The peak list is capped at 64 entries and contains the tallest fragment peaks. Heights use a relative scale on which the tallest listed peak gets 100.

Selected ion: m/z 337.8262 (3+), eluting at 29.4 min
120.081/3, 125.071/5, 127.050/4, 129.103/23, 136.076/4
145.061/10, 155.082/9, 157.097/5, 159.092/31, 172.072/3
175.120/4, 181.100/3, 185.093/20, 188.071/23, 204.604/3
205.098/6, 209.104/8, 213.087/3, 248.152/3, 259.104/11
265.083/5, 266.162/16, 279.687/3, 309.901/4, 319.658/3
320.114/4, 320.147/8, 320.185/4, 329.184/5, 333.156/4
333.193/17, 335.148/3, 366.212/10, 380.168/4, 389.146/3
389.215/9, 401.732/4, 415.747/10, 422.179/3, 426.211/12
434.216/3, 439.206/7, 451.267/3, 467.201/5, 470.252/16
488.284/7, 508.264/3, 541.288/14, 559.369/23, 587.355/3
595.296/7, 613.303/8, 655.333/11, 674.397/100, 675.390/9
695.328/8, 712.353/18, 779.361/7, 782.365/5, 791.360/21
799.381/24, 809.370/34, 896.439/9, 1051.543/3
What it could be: {"DPSGNAHKW": 0.99}
Mods: none; Formula: C44H62N14O14; Monoisotopic mass: 1010.4570 Da; Explained intensity: 30%; Taxon: Homo sapiens
Ions assigned: 159.092: Imm-W | 799.381: y7+ | 185.093: a2+ | 712.353: y6+ | 333.193: y2+ | 470.252: y3+ | 541.288: y4+ | 655.333: y5+ | 259.104: int. SGN | 896.439: y8+ | 695.328: y6-NH3+ | 205.098: y1+ | 782.365: y7-NH3+ | 380.168: int. GNAH | 319.658: y5-NH3++ | 213.087: b2+

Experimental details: Sample organism: Homo sapiens. The peptides were analyzed without enzymatic digestion. The experiment used orbitrap as its mass spectrometer.